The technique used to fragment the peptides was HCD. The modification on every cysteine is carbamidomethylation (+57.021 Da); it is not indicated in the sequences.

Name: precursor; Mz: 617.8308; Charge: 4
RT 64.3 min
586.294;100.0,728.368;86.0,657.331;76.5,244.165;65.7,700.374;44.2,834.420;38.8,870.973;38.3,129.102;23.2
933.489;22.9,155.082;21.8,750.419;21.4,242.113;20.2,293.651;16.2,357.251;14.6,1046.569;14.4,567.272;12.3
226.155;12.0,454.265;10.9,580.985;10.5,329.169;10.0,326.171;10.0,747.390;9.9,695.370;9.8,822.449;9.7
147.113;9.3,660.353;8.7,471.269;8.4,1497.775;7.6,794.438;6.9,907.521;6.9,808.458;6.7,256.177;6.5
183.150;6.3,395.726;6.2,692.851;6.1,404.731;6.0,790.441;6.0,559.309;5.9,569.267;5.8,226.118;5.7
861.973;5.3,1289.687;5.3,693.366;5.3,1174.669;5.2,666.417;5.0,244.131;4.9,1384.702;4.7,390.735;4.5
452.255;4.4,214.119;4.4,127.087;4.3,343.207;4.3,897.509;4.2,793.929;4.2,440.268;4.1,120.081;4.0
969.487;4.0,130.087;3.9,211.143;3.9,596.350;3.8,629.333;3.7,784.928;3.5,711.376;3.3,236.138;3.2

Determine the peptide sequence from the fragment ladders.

Precursor: m/z 617.8308; charge: 4+; neutral mass: 2467.294 Da.

For the y series, read from the C-terminus and start from water plus a proton (19.018):
y1 147.113: +128.095 = K
y2 244.165: +97.052 = P
y3 357.251: +113.086 = L/I
y5 559.309: +202.058 = a gap (could be A + M, or D + S, in either order)
y6 660.353: +101.044 = T
y7 747.390: +87.037 = S
y8 834.420: +87.030 = S
y9 933.489: +99.069 = V
y10 1046.569: +113.080 = L/I
y11 1174.669: +128.100 = K
y12 1289.687: +115.018 = D
Subtract the last y ion from the whole peptide (MH+): 1178.61 = an open gap

b series from the N-terminal end, starting value H+ (1.007):
b2 256.177: +255.170 = a gap (could be R + V, in either order)
b3 343.207: +87.030 = S
b4 471.269: +128.062 = Q
b5 586.294: +115.025 = D
b6 657.331: +71.037 = A
b7 728.368: +71.037 = A

The complement of y 1289.687 lies 451.25 from b 728.368: an open gap

So far the sequence reads [gap 255.170]SQDAA[gap 451.25]DKLVSST[gap 202.058]LPK, with masses in place of the unread parts. Mass does not tell L from I, so L stands for either.

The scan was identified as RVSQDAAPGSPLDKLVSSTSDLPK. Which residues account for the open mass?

RV accounts for the 255.170 gap (calc. 255.170).
PGSPL accounts for the 451.25 gap (calc. 451.243).
SD accounts for the 202.058 gap (calc. 202.059).
The whole peptide comes to 2467.292 Da, against 2467.294 measured.

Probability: 99%
Interpreted peaks:
y1 +K: 147.11
y2 +P: 244.17
y3 +L: 357.25
y5 +SD: 559.31
y6 +T: 660.35
y7 +S: 747.39
y8 +S: 834.42
y9 +V: 933.49
y10 +L: 1046.57
y11 +K: 1174.67
y12 +D: 1289.69
y14^2+ +PL: 750.42
y15^2+ +S: 793.93
y16^2+ +G: 822.45
y17^2+ +P: 870.97
y17^3+: 580.99
b2 +RV: 256.18
b3 +S: 343.21
b4 +Q: 471.27
b4^2+: 236.14
b5 +D: 586.29
b5^2+: 293.65
b6 +A: 657.33
b6^2+: 329.17
b7 +A: 728.37
y1-18: 129.10
y1-17: 130.09
y2-18: 226.16
y4-18: 454.27
y15-18^2+: 784.93
y17-18^2+: 861.97
b2-17^2+: 120.08
b5-17: 569.27
a6: 629.33
a7: 700.37
int PG-28: 127.09
int PG: 155.08
int PL-28: 183.15
int PL: 211.14
int APG: 226.12
int PGS: 242.11
int DK: 244.13
int PLD: 326.17
int PLDKLV: 666.42